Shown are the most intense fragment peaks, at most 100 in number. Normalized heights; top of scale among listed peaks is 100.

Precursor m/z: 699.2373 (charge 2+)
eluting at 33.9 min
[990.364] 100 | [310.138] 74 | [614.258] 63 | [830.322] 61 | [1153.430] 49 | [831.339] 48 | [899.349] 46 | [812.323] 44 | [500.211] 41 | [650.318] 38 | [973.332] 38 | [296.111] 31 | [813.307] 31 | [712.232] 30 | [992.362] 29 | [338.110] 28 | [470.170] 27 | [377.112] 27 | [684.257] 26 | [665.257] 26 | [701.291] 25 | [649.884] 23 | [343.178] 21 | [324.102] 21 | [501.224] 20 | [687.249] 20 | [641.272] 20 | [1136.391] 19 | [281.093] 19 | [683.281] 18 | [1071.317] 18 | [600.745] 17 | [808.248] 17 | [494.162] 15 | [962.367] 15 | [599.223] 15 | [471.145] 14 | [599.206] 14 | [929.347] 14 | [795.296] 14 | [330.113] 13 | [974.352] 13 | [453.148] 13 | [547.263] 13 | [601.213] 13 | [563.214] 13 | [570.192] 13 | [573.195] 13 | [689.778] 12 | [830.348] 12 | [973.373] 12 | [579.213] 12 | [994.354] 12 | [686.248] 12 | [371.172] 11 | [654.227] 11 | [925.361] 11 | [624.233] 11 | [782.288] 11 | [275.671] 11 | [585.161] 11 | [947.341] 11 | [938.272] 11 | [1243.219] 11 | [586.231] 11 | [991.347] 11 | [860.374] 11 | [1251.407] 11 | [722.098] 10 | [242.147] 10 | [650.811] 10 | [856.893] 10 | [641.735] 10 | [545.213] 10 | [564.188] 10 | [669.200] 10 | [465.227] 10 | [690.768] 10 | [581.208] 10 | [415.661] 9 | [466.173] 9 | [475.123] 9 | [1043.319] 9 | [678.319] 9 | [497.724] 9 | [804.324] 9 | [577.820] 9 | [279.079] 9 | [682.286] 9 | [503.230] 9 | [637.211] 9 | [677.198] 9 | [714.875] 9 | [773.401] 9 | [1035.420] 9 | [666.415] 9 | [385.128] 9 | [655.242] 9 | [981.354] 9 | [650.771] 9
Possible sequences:
#1 S(+79.97)IGMENSEC(+57.02)YQ: 0.99
Elemental formula: C52H81N14O25PS2; Precursor error: -5.4 ppm; Share of listed intensity explained: 36%; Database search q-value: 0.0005; Protein match: Major facilitator superfamily domain-containing protein 4A (MFSD4A, Q8N468); Observed mass: 1396.460 Da; Cleavage: one end was not made by the enzyme
What each peak is:
281.093	b2
310.138	y2
338.110	b3
371.172	b4-H3PO4
377.112	internal-SEC(+57.02)
453.148	y3-NH3
470.170	y3
500.211	b5-H3PO4
581.208	y4-H2O
599.206	y4
614.258	b6-H3PO4
686.248	y5
701.291	b7-H3PO4
712.232	b6
782.288	y6-H2O
830.322	b8-H3PO4
929.347	y7
990.364	b9-H3PO4
1071.317	b9-NH3
1153.430	b10-H3PO4
1251.407	b10

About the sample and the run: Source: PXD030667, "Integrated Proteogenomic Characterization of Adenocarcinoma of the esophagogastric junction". The material is from Homo sapiens. The sample was digested using trypsin. Data acquired on autoflex.